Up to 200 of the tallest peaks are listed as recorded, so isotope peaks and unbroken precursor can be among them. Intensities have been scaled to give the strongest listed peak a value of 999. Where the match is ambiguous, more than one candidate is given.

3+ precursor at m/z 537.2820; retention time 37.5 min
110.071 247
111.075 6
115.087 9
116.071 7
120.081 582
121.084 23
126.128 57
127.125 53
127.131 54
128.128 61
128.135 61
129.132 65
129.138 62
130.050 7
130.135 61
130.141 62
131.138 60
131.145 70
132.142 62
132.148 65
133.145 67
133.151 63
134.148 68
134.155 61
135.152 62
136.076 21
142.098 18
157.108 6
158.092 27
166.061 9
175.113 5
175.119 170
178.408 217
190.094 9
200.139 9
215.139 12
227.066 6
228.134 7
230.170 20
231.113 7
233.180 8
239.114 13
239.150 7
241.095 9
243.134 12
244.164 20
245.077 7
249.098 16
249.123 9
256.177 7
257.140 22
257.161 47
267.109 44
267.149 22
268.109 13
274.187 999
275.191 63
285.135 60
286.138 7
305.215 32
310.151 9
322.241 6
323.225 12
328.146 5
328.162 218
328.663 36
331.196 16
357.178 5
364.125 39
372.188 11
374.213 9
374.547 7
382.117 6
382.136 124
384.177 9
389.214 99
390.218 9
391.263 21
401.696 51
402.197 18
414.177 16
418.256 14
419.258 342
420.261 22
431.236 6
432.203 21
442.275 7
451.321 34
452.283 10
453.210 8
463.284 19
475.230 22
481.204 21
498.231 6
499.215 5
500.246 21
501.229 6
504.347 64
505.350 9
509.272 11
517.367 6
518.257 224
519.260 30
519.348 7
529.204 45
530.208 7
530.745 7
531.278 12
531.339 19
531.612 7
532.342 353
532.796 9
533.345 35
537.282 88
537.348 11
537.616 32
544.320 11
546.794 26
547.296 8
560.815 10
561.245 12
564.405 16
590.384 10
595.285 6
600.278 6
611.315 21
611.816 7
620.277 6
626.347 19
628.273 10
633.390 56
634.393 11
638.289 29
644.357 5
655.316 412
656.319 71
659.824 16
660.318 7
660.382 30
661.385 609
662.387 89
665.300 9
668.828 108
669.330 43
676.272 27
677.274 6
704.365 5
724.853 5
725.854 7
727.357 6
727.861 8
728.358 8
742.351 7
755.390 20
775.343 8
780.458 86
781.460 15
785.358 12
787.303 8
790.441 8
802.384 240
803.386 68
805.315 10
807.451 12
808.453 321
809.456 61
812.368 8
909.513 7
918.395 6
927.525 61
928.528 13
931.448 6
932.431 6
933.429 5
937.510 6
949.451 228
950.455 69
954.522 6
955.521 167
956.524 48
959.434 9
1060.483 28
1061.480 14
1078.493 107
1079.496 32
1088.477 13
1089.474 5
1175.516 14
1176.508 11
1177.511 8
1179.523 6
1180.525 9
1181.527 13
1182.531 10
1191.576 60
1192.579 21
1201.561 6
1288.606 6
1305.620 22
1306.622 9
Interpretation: (+304.21)-NLEFFHEDVR
Match probability: 0.99
Next best: nothing close
PTMs: a TMTpro tag on the N-terminus
Formula: C67[13C]7H109N17[15N]2O21
Calculated monoisotopic mass: 1608.8221 Da
Error: +1.3 ppm
Bonds covered: 9 of 9
Source protein: Sickle tail protein homolog (KIAA1217, Q5T5P2)
Location: 1179-1188
Precursor neutral mass: 1608.824 Da
Stretches of unproven order: none
Assigned peaks: 274.187: y2; 661.385: b3; 120.081: imm F; 655.316: y5; 532.342: b2; 419.258: b1; 808.453: b4; 110.071: imm H; 802.384: y6; 949.451: y7; 518.257: y4; 328.162: y5 2+; 175.119: y1; 955.521: b5; 382.136: int(HED); 668.828: b8 2+; 1078.493: y8; 389.214: y3; 662.387: b3 iso1; 537.282: p 3+; 780.458: a4; 656.319: y5 iso1; 131.145: reporter; 950.455: y7 iso1; 134.148: reporter; 803.386: y6 iso1; 133.145: reporter; 129.132: reporter; 132.148: reporter; 504.347: a2; 133.151: reporter; 275.191: y2 iso1; 129.138: reporter; 130.141: reporter; 132.142: reporter; 135.152: reporter; 927.525: a5; 128.128: reporter; 809.456: b4 iso1; 134.155: reporter; 128.135: reporter; 130.135: reporter; 131.138: reporter; 1191.576: y9; 285.135: int(FH); 126.128: reporter; 633.390: a3; 127.131: reporter; 127.125: reporter; 401.696: y6 2+; 956.524: b5 iso1; 257.161: y2-NH3; 529.204: int(FHED); 267.109: int(HE); 669.330: b8 2+ iso1; 364.125: int(HED-H2O); 328.663: y5 2+ iso1; 533.345: b2 iso1; 1079.496: y8 iso1; 537.616: p 3+ iso1; 305.215: tag ion; 519.260: y4 iso1; 638.289: y5-NH3; 1060.483: y8-H2O; 158.092: y1-NH3; 546.794: b6 2+; 121.084: imm F iso1; 420.261: b1 iso1; 475.230: y7 2+; 257.140: int(FH-CO); 611.315: b7 2+; 1192.579: y9 iso1; 432.203: int(FFH); 500.246: y4-H2O; 481.204: int(HEDV); 391.263: a1; 402.197: y6 2+ iso1; 249.098: int(HE-H2O); 414.177: int(FHE); 659.824: b8-H2O 2+; 781.460: a4 iso1; 1061.480: y8-H2O iso1; 928.528: a5 iso1; 239.114: int(HE-CO); 215.139: int(LE-CO); 785.358: y6-NH3; 531.278: p-H2O 3+; 243.134: int(LE); 561.245: int(EFFH); 634.393: a3 iso1; 372.188: y3-NH3; 505.350: a2 iso1; 390.218: y3 iso1; 547.296: b6 2+ iso1; 790.441: b4-H2O; 256.177: y2-H2O; 660.318: b8-NH3 2+; 286.138: int(FH) iso1; 530.208: int(FHED) iso1; 530.745: y8-H2O 2+; 611.816: b7 2+ iso1; 531.612: p-H2O 3+ iso1; 245.077: int(ED); 111.075: imm H iso1; 227.066: int(ED-H2O); 157.108: y1-H2O; 931.448: y7-H2O; 937.510: b5-H2O; 932.431: y7-NH3; 501.229: y4-NH3; 933.429: y7-NH3 iso1; 644.357: b3-NH3

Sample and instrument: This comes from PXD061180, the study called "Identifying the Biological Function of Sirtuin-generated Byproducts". Origin (species): Homo sapiens. Recorded for this sample: strain: HCT116; material: cell lysate; extract: soluble fraction after 48-58 °C heat gradient; multiplexed treatments: water control, O-acetyl-ADP-ribose, ADP-ribose, nicotinamide, NAD, AMP (1 mM each). The proteins underwent trypsin digestion. Mass spectrometer Orbitrap Fusion Lumos, fragmentation HCD.